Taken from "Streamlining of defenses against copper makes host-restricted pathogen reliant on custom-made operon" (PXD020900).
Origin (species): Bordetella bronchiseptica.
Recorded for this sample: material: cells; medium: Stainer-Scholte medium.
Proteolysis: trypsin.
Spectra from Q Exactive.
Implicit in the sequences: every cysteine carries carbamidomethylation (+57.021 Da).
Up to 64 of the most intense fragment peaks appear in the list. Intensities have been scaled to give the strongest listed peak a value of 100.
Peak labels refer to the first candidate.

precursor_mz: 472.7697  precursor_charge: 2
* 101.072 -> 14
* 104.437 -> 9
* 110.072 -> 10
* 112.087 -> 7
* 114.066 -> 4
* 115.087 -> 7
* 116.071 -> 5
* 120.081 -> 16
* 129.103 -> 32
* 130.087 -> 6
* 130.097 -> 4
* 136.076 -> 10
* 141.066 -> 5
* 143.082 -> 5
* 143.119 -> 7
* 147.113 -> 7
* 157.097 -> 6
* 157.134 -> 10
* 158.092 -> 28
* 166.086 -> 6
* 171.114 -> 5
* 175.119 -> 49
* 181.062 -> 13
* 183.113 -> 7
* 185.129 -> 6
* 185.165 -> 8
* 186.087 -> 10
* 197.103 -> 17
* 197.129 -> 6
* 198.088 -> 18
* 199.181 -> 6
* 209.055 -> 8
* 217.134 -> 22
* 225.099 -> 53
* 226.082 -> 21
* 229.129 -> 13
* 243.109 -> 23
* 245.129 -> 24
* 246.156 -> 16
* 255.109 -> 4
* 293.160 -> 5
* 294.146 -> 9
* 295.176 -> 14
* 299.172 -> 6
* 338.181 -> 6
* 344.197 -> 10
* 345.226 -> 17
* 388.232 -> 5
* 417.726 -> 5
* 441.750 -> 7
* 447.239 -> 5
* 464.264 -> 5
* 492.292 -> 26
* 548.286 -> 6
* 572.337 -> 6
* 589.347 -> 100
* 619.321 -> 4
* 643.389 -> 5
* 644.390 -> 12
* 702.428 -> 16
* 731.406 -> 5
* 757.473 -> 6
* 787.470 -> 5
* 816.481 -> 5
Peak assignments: 101.072 is a1; 112.087 is imm(R-NH3); 120.081 is imm(F); 143.119 is int. VA-CO; 158.092 is y1-NH3; 171.114 is int. VA; 175.119 is y1; 217.134 is int. PF-CO; 225.099 is b2-H2O; 226.082 is b2-NH3; 229.129 is y2-NH3; 243.109 is b2; 245.129 is int. PF; 246.156 is y2; 295.176 is y5²⁺; 338.181 is b3-H2O; 344.197 is int. PFV; 345.226 is y3; 492.292 is y4; 589.347 is y5; 702.428 is y6; 816.481 is y7
Candidate sequences: {"QNLPFVAR": 0.99}
Calculated mass: 943.5240 Da; Precursor mass error: +0.9 ppm; Matched intensity: 60%; Species: Bordetella bronchiseptica; Measured neutral mass: 943.525 Da